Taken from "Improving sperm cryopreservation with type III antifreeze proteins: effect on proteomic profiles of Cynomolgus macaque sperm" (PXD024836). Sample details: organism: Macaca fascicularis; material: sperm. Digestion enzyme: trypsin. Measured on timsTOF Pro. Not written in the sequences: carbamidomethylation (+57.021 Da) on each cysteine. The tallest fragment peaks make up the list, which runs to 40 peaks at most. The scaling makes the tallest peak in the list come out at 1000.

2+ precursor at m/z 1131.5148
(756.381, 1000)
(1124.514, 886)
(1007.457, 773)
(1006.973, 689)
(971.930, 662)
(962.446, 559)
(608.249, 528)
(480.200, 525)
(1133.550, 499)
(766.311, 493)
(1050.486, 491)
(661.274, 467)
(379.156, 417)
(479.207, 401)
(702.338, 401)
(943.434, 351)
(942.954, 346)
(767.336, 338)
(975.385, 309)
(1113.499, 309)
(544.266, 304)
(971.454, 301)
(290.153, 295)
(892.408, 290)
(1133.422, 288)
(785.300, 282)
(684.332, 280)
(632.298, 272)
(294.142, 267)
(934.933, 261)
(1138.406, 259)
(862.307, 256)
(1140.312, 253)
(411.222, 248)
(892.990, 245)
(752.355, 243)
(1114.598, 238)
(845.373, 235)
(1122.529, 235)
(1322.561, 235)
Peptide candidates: {"EPLAPTFPTQGVEESAETGASSG": "60%", "none of these": "40%"}
Precursor neutral mass: 2261.015 Da
What each peak is: y6 = 479.21 | y7 = 608.25 | y9 = 766.31 | b4 = 411.22 | y8-H2O = 661.27